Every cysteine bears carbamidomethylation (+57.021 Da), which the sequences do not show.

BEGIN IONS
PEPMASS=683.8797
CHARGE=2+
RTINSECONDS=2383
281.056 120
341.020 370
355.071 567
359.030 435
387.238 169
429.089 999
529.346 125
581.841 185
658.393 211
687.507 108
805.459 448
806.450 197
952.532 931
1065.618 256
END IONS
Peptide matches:
* FGPIFFEIIQR - 99%
Precursor error: +0.2 ppm | Bonds covered: 6 of 10 | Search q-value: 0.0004 | Protein: 4-hydroxyphenylpyruvate dioxygenase (hppD, Q1D8M0) | Organism: Myxococcus xanthus | Peptide ends: one end was not made by the enzyme | Stretches of unproven order: F1-G2, I8-R11
Peak assignments: y4 529.346, y5 658.393, y6 805.459, y7 952.532, y8 1065.618, y9++ 581.841

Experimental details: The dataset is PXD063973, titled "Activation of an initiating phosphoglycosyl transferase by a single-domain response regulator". Organism of origin: Myxococcus xanthus DK 1622. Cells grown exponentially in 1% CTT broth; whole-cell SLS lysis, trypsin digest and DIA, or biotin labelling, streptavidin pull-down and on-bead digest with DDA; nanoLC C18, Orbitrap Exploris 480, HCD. Conditions of this sample: strain: DK1622 background; material: cells. The peptides result from digestion with trypsin. The mass spectrometer used was Orbitrap Exploris 480, with HCD as the fragmentation method.